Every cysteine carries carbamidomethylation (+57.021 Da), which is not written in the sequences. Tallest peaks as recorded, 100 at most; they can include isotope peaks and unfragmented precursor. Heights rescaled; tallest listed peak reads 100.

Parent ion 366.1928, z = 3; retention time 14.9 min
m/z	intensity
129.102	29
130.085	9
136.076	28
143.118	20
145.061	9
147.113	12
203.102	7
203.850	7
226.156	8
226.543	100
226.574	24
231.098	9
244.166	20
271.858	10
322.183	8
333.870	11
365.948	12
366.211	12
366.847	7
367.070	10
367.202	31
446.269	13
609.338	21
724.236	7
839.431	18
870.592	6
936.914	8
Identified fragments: 147.11 is y1 +K; 446.27 is y4 +GNK; 609.34 is y5 +Y; 839.43 is y7 +TE; 145.06 is b2 +SG; 129.10 is y1-H2O; 130.09 is y1-NH3; 136.08 is Imm-Y
Possible peptides:
  SGITEYGNKK, probability 99%
Modified residues: none | Chemical formula: C47H77N13O17 | Share of listed intensity explained: 30% | Bonds covered: 5 of 9 | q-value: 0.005 | From protein: C-terminal processing peptidase (Ferpe_1946, H9UEQ2) | Protein's organism: Fervidobacterium pennivorans

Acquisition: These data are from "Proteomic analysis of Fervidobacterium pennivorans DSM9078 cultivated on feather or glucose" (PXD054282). This one is from Fervidobacterium pennivorans DSM 9078. Recorded for this sample: strain: DSM 9078; genome: CP003260. Digestion of the proteins employed trypsin. MS instrument: Orbitrap Exploris 480.